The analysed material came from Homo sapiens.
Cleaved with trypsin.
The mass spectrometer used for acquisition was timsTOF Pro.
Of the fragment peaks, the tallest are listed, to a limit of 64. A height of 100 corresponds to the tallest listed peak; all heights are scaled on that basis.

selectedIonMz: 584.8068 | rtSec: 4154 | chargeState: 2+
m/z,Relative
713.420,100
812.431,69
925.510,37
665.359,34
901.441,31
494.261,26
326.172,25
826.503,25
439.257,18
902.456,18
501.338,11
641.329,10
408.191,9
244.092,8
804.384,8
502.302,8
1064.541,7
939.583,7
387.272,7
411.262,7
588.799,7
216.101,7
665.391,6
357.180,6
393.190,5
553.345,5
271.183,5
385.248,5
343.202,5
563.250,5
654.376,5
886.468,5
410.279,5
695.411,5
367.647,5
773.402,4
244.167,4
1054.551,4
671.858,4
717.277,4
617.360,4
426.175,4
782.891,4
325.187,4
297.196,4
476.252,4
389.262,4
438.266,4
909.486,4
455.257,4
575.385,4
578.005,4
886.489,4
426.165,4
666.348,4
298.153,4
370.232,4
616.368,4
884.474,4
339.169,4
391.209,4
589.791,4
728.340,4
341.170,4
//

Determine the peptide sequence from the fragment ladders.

Precursor at m/z 584.8068 and 2+, hence neutral mass 1167.599 Da.

The y ladder begins at 19.018 (water plus a proton) and is read from the C-terminus:
y? 387.272: +368.254 = an open gap
y? 502.302: +115.030 = D
y? 665.359: +163.057 = Y
y? 812.431: +147.072 = F
y? 925.510: +113.079 = L/I
y? 1054.551: +129.041 = E
Step from the last y ion to MH+: 114.06 = N

Series: b; read from: N-terminus; start: a proton (1.007):
b2 244.092: +243.085 = a gap that could be D + Q, or E + N, or G + W
b3 357.180: +113.088 = L/I

So far the sequence reads NELFYD[gap 368.254], with masses in place of the unread parts. Any L could be I.

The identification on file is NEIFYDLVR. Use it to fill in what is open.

LVR weighs 368.254, for the gap of 368.254.
Its calculated mass is 1167.592 Da, and the precursor gives 1167.599.

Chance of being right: 99%
Annotation: 216.101 (a2); 244.092 (b2); 339.169 (b3-H2O); 357.180 (b3); 387.272 (y3); 426.165 (FYD internal); 502.302 (y4); 665.359 (y5); 812.431 (y6); 925.510 (y7); 1054.551 (y8)